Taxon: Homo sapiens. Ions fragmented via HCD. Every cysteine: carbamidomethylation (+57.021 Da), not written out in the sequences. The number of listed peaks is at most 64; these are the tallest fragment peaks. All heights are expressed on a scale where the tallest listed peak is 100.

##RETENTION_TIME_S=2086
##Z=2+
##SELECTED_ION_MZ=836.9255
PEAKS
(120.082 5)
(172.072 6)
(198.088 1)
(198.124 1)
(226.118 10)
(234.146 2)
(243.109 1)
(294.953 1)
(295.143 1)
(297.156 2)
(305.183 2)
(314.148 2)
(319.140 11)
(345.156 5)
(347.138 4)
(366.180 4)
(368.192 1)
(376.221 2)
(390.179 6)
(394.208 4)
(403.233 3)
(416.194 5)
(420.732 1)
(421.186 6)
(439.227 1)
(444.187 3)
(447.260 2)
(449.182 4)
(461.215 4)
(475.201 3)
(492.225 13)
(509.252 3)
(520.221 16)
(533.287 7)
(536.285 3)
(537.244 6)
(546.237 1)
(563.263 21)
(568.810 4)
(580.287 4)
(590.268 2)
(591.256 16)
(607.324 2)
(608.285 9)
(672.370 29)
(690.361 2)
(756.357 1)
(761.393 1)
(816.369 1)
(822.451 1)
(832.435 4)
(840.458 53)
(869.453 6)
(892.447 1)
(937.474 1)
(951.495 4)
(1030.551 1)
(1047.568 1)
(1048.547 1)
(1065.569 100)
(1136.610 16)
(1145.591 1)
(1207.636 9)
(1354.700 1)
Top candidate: GNFFAAPQPAPGAAAASK, probability 99%
Elemental formula: C76H113N21O22 | Precursor mass error: -0.3 ppm | Explained intensity: 77% | Bond coverage: 11 of 17 | Protein: DnaJ homolog subfamily C member 14 (DNAJC14, Q6Y2X3) | Residues: 661-678 | Taxon: Homo sapiens | Stretches of unproven order: G1-N2, P7-Q8, P9-A10, P11-A13, S17-K18
Peak assignments:
| m/z | ion |
|---|---|
| 234.146 | y2 |
| 305.183 | y3 |
| 376.221 | y4 |
| 447.260 | y5 |
| 672.370 | y8 |
| 840.458 | y10 |
| 420.732 | y10++ |
| 1065.569 | y12 |
| 533.287 | y12++ |
| 1136.610 | y13 |
| 568.810 | y13++ |
| 1207.636 | y14 |
| 1354.700 | y15 |
| 172.072 | b2 |
| 319.140 | b3 |
| 537.244 | b5 |
| 608.285 | b6 |
| 822.451 | y10-H2O |
| 951.495 | y11-NH3 |
| 1047.568 | y12-H2O |
| 1048.547 | y12-NH3 |
| 449.182 | b4-NH3 |
| 520.221 | b5-NH3 |
| 590.268 | b6-H2O |
| 591.256 | b6-NH3 |
| 816.369 | b8-NH3 |
| 509.252 | a5 |
| 580.287 | a6 |
| 198.124 | internal PQ-CO |
| 226.118 | internal PQ |
| 295.143 | internal FF |
| 297.156 | internal APQ |
| 366.180 | internal FFA |
| 368.192 | internal AAPQ |
| 394.208 | internal APQP |
| 439.227 | internal PGAAAA |
| 120.082 | imm(F) |